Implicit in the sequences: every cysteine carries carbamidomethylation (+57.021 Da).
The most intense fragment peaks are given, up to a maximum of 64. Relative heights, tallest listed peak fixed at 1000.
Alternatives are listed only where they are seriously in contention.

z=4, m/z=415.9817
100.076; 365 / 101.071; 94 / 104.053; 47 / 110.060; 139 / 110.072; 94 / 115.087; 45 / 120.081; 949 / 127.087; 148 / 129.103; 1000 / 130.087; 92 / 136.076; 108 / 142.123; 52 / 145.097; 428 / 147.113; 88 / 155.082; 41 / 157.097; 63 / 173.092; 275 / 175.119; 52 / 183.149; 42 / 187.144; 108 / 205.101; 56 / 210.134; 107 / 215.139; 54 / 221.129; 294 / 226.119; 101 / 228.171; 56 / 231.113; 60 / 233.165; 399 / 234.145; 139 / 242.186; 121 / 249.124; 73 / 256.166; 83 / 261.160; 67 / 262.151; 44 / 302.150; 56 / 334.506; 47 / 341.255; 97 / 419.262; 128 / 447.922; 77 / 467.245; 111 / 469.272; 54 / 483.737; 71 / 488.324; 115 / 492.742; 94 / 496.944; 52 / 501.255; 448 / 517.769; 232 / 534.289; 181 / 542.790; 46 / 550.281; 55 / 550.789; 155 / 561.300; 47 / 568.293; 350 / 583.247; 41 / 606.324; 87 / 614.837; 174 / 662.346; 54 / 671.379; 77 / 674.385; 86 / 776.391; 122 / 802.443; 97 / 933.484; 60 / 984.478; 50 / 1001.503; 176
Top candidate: ATFIKVPQNQN(deam)GKSK (0.99)
Modified residues: deamidation on N11 | Formula: C73H121N21O23 | Calculated mass: 1659.8944 Da | Precursor mass error: +2.0 ppm | Share of listed intensity explained: 70% | Source protein: Nucleolin (NCL, P19338) | Location: 509-523 | Taxon: Homo sapiens | Precursor neutral mass: 1659.898 Da | Order not fixed by the main ion series: A1-T2, P7-Q8, G12-K13
Labelled peaks:
129.103 y1-H2O
120.081 immonium F
501.255 y9++
145.097 a2
233.165 internal FI-CO
221.129 internal TF-CO
173.092 b2
534.289 y5
1001.503 y9
614.837 y11++
550.789 y10++
234.145 y2
419.262 y4
776.391 y7
242.186 internal IK
488.324 internal FIKV
210.134 y4++
226.119 internal PQ
341.255 internal IKV
101.071 immonium Q
492.742 y9-NH3++
130.087 y1-NH3
147.113 y1
606.324 y11-NH3++
447.922 y12+++
671.379 y12++
249.124 internal TF
261.160 internal FI
231.113 internal TF-H2O
228.171 internal KV
662.346 y6
496.944 y13+++
984.478 y9-NH3
334.506 y9+++
583.247 internal PQNQN(deam)
155.082 b2-H2O

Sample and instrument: This sample is of Homo sapiens origin. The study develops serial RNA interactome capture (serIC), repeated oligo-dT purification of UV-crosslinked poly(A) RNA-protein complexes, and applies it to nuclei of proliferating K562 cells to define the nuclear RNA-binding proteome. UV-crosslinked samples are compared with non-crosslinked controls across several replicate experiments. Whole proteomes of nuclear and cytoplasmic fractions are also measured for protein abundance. Conditions of this sample: strain: K562; material: cytoplasmic fraction; extract: total protein; method: nanoLC-MS/MS Q Exactive Plus, data-dependent; fraction: unfractionated. Protein cleavage by trypsin. Peptides were fragmented with HCD.